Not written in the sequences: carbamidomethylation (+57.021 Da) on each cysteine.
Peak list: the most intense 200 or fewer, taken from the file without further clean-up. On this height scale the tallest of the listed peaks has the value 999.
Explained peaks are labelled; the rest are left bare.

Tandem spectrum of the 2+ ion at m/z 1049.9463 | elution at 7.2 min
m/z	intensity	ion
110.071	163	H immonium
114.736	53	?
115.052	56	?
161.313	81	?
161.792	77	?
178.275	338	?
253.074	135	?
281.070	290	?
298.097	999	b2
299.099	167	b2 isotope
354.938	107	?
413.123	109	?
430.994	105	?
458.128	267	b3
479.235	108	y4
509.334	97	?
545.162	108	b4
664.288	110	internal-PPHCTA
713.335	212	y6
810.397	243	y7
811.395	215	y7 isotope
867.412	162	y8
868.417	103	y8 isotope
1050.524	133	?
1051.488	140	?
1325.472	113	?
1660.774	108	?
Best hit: CHCSPGYVAEAGPPHCTAK [90%]
Calculated monoisotopic mass: 2097.8819 Da
Mass error: -1.8 ppm
Cleavages seen: 7 of 18
Protein: Latent-transforming growth factor beta-binding protein 2 (LTBP2, Q14767)
Location: 1802-1820
Taxon: Homo sapiens
Measured neutral mass: 2097.878 Da

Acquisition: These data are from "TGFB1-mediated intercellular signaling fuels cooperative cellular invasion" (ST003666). The sample was obtained from Homo sapiens. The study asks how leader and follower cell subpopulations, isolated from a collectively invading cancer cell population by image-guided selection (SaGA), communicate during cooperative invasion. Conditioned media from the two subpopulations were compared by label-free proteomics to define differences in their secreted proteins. Experimental condition: material: conditioned medium; strain: follower subpopulation. Enzymatic digestion was performed using trypsin. Which instrument and fragmentation? Thermo Orbitrap Fusion Lumos Tribrid and HCD.